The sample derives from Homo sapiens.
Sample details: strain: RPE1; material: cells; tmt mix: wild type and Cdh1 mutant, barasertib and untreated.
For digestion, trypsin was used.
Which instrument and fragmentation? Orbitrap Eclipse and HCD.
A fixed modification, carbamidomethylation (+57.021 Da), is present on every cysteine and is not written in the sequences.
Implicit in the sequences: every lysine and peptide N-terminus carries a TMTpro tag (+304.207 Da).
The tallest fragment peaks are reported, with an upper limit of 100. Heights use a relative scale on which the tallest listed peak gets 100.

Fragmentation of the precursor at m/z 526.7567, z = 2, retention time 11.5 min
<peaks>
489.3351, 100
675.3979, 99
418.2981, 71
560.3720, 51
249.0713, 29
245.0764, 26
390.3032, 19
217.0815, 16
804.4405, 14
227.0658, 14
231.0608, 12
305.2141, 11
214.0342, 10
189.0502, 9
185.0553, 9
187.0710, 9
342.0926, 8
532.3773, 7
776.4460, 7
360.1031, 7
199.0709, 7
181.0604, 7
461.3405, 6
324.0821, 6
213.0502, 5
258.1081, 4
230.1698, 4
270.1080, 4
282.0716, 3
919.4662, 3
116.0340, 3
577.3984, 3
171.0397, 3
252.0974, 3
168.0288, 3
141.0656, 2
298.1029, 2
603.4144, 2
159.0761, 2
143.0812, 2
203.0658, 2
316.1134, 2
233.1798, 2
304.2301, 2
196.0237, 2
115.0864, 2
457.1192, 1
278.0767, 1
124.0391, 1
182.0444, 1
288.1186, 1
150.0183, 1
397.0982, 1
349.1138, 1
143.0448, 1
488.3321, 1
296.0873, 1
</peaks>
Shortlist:
1) LAADEDD (98%)
Error: -0.5 ppm
Termini: one end was not made by the enzyme
Interpreted peaks: 249.0713: y2, 418.2981: b1, 489.3351: b2, 560.3720: b3, 675.3979: b4, 804.4405: b5, 919.4662: b6, 116.0340: y1-H2O, 231.0608: y2-H2O, 360.1031: y3-H2O, 390.3032: a1, 461.3405: a2, 532.3773: a3, 776.4460: a5, 115.0864: internal AA-CO, 143.0812: internal AA, 159.0761: internal AD-CO, 187.0710: internal AD, 217.0815: internal DE-CO, 227.0658: internal DE-H2O, 245.0764: internal DE, 258.1081: internal AAD, 298.1029: internal ADE-H2O, 316.1134: internal ADE, 305.2141: cleaved tag